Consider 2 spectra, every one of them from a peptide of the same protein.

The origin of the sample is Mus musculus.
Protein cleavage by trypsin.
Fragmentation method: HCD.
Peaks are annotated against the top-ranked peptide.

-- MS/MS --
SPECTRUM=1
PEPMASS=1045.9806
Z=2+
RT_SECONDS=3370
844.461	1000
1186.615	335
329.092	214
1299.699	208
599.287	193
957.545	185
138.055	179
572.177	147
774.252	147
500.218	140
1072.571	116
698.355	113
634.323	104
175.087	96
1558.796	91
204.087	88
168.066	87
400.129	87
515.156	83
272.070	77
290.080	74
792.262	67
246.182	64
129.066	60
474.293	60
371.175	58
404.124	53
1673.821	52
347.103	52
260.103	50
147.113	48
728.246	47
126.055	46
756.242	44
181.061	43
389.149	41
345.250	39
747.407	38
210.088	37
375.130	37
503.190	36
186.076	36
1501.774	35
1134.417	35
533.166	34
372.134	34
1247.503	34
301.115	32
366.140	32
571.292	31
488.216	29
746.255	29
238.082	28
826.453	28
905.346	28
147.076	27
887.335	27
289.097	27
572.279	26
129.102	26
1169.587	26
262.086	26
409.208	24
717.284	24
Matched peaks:
ion	m/z
y7	844.461
y10	1186.615
b3-H2O	329.092
y11	1299.699
int(PLC[+57.0215]EV)	599.287
y8	957.545
b6-H2O	572.177
b7-H2O	774.252
int(PLC[+57.0215]E)	500.218
y9	1072.571
int(PLC[+57.0215]EVV)	698.355
y5	634.323
y13	1558.796
b4-H2O	400.129
b5-H2O	515.156
b2-H2O	272.070
b2	290.080
b7	792.262
y2	246.182
int(GA)	129.066
y4	474.293
int(PLC[+57.0215])	371.175
int(C[+57.0215]GAD)	404.124
y14	1673.821
b3	347.103
int(GW[+15.9949])	260.103
y1	147.113
int(C[+57.0215]EV)	389.149
y3	345.250
y6	747.407
int(DGW[+15.9949])	375.130
y12	1501.774
b10	1134.417
b5	533.166
b11	1247.503
int(GADG)	301.115
int(DGW[+15.9949]I)	488.216
y7-H2O	826.453
b8	905.346
b8-H2O	887.335
int(C[+57.0215]GA)	289.097
y1-H2O	129.102
y10-NH3	1169.587
a2	262.086
Best candidate: EC[+57.0215]GADGW[+15.9949]INDIPLC[+57.0215]EVVK 0.90

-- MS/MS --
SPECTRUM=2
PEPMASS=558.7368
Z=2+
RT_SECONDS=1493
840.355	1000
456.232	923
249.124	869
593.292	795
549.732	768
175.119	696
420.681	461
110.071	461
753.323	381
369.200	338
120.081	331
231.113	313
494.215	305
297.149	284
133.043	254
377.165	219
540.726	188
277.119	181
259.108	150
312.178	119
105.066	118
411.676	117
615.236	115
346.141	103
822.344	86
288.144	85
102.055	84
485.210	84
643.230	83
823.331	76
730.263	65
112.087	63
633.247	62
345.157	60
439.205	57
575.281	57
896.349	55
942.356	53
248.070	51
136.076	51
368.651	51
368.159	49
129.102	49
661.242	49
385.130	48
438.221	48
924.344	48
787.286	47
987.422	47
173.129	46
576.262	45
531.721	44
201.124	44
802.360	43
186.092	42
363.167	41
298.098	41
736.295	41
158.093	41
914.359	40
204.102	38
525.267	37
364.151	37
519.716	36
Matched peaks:
ion	m/z
y7	840.355
y4	456.232
a2	249.124
y5	593.292
precursor-H2O^2+	549.732
y1	175.119
y7^2+	420.681
immonium H	110.071
y6	753.323
y3	369.200
immonium F	120.081
y8^2+	494.215
y5^2+	297.149
immonium C(cam)	133.043
y6^2+	377.165
b2	277.119
b2-H2O	259.108
y2	312.178
y7-H2O^2+	411.676
b3-H2O	346.141
y7-H2O	822.344
y5-H2O^2+	288.144
a1	102.055
y8-H2O^2+	485.210
b5-H2O	643.230
y7-NH3	823.331
b6-H2O	730.263
immonium R-NH3	112.087
a5	633.247
y4-NH3	439.205
y5-H2O	575.281
b8	942.356
int(SC[+57.0215])	248.070
y6-NH3^2+	368.651
y6-H2O^2+	368.159
b5	661.242
int(SC[+57.0215]H)	385.130
y4-H2O	438.221
b8-H2O	924.344
b7-H2O	787.286
y8	987.422
y5-NH3	576.262
int(C[+57.0215]H)	298.098
y6-NH3	736.295
y1-NH3	158.093
a8	914.359
b3	364.151
Best candidate: EFSC[+57.0215]HSGHR 0.99

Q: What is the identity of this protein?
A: Complement factor H (Cfh, P06909).

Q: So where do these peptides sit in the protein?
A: ECGADGWINDIPLCEVVK (128-145), EFSCHSGHR (594-602).

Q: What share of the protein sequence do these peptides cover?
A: The covered part amounts to 27 of 1234 residues (2%).